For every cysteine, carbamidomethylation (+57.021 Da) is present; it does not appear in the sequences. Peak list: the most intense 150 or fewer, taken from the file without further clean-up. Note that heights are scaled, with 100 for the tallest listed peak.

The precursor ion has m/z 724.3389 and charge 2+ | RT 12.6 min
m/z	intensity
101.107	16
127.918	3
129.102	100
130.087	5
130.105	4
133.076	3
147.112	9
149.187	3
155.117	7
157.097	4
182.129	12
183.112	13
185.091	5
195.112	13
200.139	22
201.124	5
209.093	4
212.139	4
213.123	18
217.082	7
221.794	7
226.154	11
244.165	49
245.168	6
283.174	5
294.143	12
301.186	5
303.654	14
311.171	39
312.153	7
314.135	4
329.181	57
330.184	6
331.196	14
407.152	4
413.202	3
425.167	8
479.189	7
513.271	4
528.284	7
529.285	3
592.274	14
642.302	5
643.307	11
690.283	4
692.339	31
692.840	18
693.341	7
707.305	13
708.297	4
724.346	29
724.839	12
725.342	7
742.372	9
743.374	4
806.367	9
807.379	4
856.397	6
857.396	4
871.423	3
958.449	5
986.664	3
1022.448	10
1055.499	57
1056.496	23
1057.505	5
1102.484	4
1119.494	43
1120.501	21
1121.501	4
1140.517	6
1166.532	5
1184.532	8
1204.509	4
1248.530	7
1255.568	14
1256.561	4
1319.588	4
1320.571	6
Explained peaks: y1 +K (147.112) | y2 +P (244.165) | y3 +S (331.196) | y5 +M[+15.9949]N (592.274) | y6 +D (707.305) | y7 +V (806.367) | y9 +SE (1022.448) | y10 +P (1119.494) | y11 +E (1248.530) | y12 +A (1319.588) | b2 +KA (200.139) | b3 +E (329.181) | b5 +PS (513.271) | b6 +E (642.302) | b8 +VD (856.397) | b11 +M[+15.9949]NS (1204.509) | y1-H2O (129.102) | y1-NH3 (130.087) | y2-H2O (226.154) | y6-CH4SO (643.307) | y6-NH3 (690.283) | y7-CH4SO (742.372) | y9-CH4SO (958.449) | y10-CH4SO (1055.499) | y11-CH4SO (1184.532) | y12-CH4SO (1255.568) | b2-H2O (182.129) | b2-NH3 (183.112) | b3-H2O (311.171) | b3-NH3 (312.153) | b11-CH4SO (1140.517) | a1 (101.107) | a3 (301.186) | p-CH4SO^2 (692.339) | int PS-CO (157.097) | int PS (185.091) | int SE (217.082) | int EPS (314.135) | int PSEV (413.202) | y1-H2O 13C (130.105) | y2 13C (245.168) | b3 13C (330.184) | p-CH4SO^2 13C (692.840) | p-CH4SO^2 13C2 (693.341) | y7-CH4SO 13C (743.374) | b8 13C (857.396) | y10-CH4SO 13C (1056.496) | y10-CH4SO 13C2 (1057.505) | y10 13C (1120.501) | y10 13C2 (1121.501) | y12-CH4SO 13C (1256.561)
Match: KAEPSEVDM[+15.9949]NSPK
Posterior probability: 99%
Mods: oxidation on M9 | Chemical formula: C59H98N16O24S | Cleavages seen: 11 of 12 | Neutral mass: 1446.663 Da | Residues whose order the peaks leave open: M9-N10

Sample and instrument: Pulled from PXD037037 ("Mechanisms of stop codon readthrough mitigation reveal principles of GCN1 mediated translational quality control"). Species in the dataset: Caenorhabditis elegans and Homo sapiens. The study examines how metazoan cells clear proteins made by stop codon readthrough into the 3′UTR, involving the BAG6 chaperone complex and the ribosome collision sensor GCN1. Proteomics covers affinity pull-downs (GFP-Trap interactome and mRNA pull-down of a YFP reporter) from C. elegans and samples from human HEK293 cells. Digested with trypsin. Acquisition details: instrument Q Exactive HF, fragmentation HCD.